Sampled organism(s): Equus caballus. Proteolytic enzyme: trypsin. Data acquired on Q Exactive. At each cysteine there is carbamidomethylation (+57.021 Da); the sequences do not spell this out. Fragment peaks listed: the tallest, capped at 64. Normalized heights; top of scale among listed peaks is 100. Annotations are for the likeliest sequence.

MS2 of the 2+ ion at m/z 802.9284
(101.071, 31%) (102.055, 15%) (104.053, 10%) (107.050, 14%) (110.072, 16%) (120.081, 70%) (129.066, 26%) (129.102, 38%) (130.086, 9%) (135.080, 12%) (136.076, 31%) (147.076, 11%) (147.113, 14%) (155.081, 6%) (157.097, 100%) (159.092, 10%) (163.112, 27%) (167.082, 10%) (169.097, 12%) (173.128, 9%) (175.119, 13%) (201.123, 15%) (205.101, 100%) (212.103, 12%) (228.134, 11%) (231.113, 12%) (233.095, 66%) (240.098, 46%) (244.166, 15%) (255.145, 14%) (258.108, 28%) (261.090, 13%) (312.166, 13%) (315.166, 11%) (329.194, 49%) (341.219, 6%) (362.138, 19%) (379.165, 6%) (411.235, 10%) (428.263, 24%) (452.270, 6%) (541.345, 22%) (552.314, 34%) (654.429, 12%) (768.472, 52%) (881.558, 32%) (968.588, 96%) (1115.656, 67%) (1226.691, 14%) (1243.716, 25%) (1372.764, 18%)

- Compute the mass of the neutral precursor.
  The expression (m/z − 1.00728) × 2 evaluates to 1603.842 Da.

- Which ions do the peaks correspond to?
  157.097 [internal VG]; 205.101 [a2]; 968.588 [y9]; 120.081 [immonium F]; 1115.656 [y10]; 233.095 [b2]; 768.472 [y7]; 329.194 [y3]; 240.098 [internal EQ-H2O]; 129.102 [internal VG-CO]; 881.558 [y8]; 101.071 [immonium Q]; 258.108 [internal EQ]; 1243.716 [y11]; 428.263 [y4]; 541.345 [y5]; 362.138 [b3]; 1372.764 [y12]; 102.055 [immonium E]; 201.123 [internal SI]; 255.145 [y2-NH3]; 1226.691 [y11-NH3]; 175.119 [y1]; 312.166 [y3-NH3]; 261.090 [internal ME]; 654.429 [y6]; 228.134 [internal IN]; 315.166 [internal SIN]; 104.053 [immonium M]; 411.235 [y4-NH3]; 173.128 [internal SI-CO]; 155.081 [internal GP]; 341.219 [internal INL]

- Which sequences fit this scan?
  TMEQFSINLIVGPR
Match probability: 99%

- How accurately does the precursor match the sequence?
  The mass error is +1.9 ppm, as the calculated m/z is 802.9269.